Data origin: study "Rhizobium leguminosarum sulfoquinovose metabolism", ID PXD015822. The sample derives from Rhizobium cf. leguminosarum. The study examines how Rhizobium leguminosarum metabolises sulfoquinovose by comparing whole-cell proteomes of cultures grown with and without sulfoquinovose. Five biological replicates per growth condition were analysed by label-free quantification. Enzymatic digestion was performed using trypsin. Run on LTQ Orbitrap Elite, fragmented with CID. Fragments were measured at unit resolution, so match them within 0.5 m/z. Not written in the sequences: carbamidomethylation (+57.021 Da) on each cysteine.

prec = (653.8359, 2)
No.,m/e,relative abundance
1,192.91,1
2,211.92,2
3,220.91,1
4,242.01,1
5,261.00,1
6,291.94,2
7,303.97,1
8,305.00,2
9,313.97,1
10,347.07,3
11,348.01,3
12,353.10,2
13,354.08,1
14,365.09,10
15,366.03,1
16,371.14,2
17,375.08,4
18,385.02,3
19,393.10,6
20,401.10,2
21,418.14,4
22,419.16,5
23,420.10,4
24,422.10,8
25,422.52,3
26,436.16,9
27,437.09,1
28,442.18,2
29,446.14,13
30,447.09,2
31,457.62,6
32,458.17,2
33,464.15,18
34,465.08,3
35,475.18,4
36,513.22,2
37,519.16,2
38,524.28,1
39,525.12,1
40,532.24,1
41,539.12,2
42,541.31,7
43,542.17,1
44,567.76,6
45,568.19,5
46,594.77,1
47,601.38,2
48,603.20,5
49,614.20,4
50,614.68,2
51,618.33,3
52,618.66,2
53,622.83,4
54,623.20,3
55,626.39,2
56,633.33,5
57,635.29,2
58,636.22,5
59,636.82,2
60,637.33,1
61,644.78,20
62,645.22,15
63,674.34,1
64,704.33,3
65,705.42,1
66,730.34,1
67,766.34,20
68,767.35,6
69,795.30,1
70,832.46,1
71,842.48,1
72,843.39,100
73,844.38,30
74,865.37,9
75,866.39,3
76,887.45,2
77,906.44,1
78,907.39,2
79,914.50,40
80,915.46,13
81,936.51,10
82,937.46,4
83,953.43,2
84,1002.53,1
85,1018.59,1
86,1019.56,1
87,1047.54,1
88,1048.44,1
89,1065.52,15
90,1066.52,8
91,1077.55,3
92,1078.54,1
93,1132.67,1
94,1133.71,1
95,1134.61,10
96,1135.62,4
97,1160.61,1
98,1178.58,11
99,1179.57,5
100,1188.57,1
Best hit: ATGYAPINVDSAK - 0.99
Modified residues: none; Matched intensity: 54%
Explained peaks: 365.09 a4 | 375.08 b4-H2O | 393.10 b4 | 422.10 y8++ | 436.16 a5 | 446.14 b5-H2O | 464.15 b5 | 465.08 b5 isotope | 567.76 y11++ | 618.33 y12++ | 633.33 y6 | 644.78 precursor-H2O++ | 843.39 y8 | 844.38 y8 isotope | 914.50 y9 | 915.46 y9 isotope | 1077.55 y10 | 1078.54 y10 isotope | 1134.61 y11 | 1135.62 y11 isotope